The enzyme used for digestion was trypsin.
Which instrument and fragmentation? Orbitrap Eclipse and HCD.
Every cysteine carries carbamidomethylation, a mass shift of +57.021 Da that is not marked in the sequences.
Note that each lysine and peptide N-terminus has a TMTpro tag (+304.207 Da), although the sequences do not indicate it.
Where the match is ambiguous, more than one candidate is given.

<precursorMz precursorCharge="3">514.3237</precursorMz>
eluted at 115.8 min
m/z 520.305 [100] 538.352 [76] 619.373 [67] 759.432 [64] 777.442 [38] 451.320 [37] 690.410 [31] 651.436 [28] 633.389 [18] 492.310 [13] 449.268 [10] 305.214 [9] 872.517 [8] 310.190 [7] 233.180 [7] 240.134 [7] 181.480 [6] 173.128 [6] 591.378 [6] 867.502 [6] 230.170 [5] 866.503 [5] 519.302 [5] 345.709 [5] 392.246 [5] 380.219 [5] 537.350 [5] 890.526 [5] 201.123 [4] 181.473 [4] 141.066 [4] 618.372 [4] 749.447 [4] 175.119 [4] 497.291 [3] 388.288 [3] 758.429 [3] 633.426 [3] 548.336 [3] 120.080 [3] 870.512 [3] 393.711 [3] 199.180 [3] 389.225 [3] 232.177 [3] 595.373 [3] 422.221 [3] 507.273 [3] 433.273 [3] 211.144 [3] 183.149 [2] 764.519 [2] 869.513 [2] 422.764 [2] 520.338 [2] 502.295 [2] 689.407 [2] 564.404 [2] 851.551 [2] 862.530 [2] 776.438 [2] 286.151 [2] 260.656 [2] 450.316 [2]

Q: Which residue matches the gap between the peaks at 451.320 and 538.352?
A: Peak-to-peak difference 87.032; matches serine (S), residue mass 87.032.

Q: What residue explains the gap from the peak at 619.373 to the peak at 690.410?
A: The observed gap, 71.037, agrees with the residue mass of alanine (A), 71.037.

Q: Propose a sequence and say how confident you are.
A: SGAVASLLSK [99%]

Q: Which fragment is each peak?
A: internal SL-CO = 173.13 | internal SL = 201.12 | cleaved tag = 305.21 | b1 = 392.25 | b2 = 449.27 | y1 = 451.32 | a3 = 492.31 | b3-H2O = 502.30 | b3 = 520.31 | y2-H2O = 520.34 | y2 = 538.35 | a4 = 591.38 | b4 = 619.37 | y3-H2O = 633.43 | y3 = 651.44 | b5 = 690.41 | a6 = 749.45 | b6-H2O = 759.43 | y4 = 764.52 | b6 = 777.44 | y5 = 851.55 | a7 = 862.53 | b7-H2O = 872.52 | b7 = 890.53